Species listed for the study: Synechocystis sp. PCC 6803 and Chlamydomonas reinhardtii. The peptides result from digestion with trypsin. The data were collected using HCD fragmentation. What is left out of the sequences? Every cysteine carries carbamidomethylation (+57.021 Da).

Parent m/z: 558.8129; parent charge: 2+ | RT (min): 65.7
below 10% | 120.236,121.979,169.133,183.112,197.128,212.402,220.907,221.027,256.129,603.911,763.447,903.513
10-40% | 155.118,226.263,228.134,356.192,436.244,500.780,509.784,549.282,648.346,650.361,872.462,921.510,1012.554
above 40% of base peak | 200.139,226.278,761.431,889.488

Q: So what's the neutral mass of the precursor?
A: 1115.611 Da, found by subtracting 1.00728 from the m/z and multiplying the difference by 2.

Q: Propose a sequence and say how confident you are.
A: NLQIVCTLR
How sure: 99%

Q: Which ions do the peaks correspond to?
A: 200.139 a2 | 228.134 b2 | 356.192 b3 | 436.244 y7-18^2 | 549.282 y4 | 648.346 y5 | 761.431 y6 | 872.462 y7-17 | 889.488 y7

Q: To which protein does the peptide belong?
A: DNA-directed RNA polymerase subunit beta'' (rpoC2, Q7PCJ6, Chlamydomonas reinhardtii), residues 1222 to 1230.